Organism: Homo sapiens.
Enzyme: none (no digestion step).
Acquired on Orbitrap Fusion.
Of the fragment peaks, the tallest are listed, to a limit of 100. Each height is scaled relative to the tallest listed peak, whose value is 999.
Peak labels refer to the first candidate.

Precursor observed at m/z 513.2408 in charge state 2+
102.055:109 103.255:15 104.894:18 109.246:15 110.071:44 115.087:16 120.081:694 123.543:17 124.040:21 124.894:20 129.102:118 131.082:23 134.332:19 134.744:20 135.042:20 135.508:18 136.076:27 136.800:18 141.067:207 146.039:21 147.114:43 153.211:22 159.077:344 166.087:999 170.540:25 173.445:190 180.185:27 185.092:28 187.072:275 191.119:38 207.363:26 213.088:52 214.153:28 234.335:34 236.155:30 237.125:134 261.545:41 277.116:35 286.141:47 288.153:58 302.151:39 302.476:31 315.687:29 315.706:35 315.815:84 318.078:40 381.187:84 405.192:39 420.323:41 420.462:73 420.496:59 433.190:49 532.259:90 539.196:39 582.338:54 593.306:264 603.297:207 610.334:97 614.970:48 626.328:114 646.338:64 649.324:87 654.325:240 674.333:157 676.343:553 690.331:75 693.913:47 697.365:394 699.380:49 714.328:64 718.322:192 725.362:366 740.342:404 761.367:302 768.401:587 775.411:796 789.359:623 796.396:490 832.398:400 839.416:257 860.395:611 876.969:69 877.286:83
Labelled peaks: immonium E 102.06 | immonium F 120.08 | a2 159.08 | y1 166.09 | b2 187.07 | y2 237.13 | b3 286.14 | y5-H2O^2 288.15 | internal M[Oxidation]RE 433.19 | internal EVM[Oxidation]R 532.26 | y5 593.31 | b6-CH4SO 654.33 | y6-CH4SO 676.34 | a6 690.33 | b6 718.32 | b7-CH4SO 725.36 | y6 740.34 | a7 761.37 | y7-CH4SO 775.41 | b7 789.36 | b8-CH4SO 796.40 | a8 832.40 | y7 839.42 | b8 860.40
Top candidate: GEVM[Oxidation]REAAF (prob. 99%)
Mods: oxidation on M4 | Elemental formula: C43H68N12O15S | Theoretical neutral mass: 1024.4648 Da | Error: +2.2 ppm | Explained intensity: 68% | Backbone bonds with an ion: 6 of 8 | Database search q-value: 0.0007 | Source protein: V-type proton ATPase subunit D (ATP6V1D, Q9Y5K8) | Location: 59-67 | Species: Homo sapiens | Measured neutral mass: 1024.467 Da | Residues the ladder does not order: G1-E2, R5-E6